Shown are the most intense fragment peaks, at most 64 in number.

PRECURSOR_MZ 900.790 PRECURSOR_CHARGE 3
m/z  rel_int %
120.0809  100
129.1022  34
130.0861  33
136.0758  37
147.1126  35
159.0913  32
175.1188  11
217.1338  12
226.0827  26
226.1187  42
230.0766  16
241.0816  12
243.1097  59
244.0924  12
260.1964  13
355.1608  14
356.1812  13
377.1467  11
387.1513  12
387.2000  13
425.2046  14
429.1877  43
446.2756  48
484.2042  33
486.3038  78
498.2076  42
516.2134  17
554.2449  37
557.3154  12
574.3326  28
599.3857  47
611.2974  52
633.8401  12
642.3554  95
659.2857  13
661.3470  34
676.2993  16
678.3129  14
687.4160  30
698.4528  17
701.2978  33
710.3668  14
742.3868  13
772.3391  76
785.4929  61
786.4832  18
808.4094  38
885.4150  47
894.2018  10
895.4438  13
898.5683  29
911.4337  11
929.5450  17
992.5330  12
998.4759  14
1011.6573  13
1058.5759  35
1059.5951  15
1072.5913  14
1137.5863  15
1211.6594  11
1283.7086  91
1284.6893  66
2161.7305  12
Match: NQWSIIGEFN(+0.98)NLPQEELLQWIK
How sure: about even
Could also be: NQWSIIGEFNN(+0.98)LPQEELLQWIK (about even)
The site of the modification is ambiguous.
Protein match: Probable C-mannosyltransferase DPY19L2 (DPY19L2, Q6NUT2)
Residues: 607-628
Observed mass: 2699.348 Da
Assigned peaks for the leading candidate: 120.0809 [Imm-F]; 642.3554 [y10 2+]; 1283.7086 [y10]; 243.1097 [b2]; 611.2974 [b5-H2O]; 446.2756 [y3]; 429.1877 [b3]; 226.1187 [int. PQ]; 498.2076 [b4-H2O]; 147.1126 [y1]; 1058.5759 [y8]; 129.1022 [y1-H2O]; 130.0861 [y1-NH3]; 484.2042 [int. PQEE]; 159.0913 [Imm-W]; 687.4160 [y5]; 574.3326 [y4]; 226.0827 [b2-NH3]; 516.2134 [b4]; 929.5450 [y7]; 230.0766 [int. N(+0.98)N]; 355.1608 [int. PQE]; 710.3668 [int. PQEELL]; 742.3868 [b6]; 260.1964 [y2]; 387.2000 [int. WSI]; 633.8401 [y10-NH3 2+]; 387.1513 [int. QEE]; 557.3154 [y4-NH3]; 377.1467 [int. FN(+0.98)N]; 911.4337 [b8-NH3]

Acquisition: Material from Homo sapiens was analysed. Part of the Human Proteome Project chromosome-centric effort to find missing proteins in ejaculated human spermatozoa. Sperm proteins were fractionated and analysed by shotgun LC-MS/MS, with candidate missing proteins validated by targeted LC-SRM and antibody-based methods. Enzymatic digestion was performed using trypsin. Note that fragmentation was by HCD.